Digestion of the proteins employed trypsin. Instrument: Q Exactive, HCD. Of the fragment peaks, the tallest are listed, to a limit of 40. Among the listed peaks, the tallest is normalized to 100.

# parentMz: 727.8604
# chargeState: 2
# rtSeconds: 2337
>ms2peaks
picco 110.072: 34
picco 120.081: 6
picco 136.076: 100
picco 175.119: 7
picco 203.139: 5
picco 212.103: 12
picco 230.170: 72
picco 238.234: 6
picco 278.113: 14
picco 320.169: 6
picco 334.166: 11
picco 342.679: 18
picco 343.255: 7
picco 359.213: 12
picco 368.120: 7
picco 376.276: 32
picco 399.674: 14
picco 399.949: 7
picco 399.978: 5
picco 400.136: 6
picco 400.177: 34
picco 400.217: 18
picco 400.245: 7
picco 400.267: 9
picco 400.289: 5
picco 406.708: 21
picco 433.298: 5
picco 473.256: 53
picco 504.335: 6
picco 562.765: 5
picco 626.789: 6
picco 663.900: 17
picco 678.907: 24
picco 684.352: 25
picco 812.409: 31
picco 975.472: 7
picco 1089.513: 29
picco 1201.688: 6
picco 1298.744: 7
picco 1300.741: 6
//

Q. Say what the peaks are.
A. 203.139 y2 +IA | 359.213 b1 +[+229.1629]-E | 473.256 b2 +N | 684.352 b4 +PN | 812.409 b5 +Q | 975.472 b6 +Y | 1089.513 b7 +N | 136.076 Imm-Y | 230.170 cleaved tag

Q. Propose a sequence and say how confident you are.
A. [+229.1629]-ENPNQYNYIA, 99%

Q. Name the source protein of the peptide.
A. Cullin-4B (Cul4b, A6JMK5), residues 962 to 971.

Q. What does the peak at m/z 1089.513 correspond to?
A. The signal at m/z 1089.513 is annotated b7: the first 7 residues (ENPNQYN), charge 1+.

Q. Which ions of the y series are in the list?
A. y2.

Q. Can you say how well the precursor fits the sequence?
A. Theoretical m/z = 727.8593, thus error = +1.5 ppm.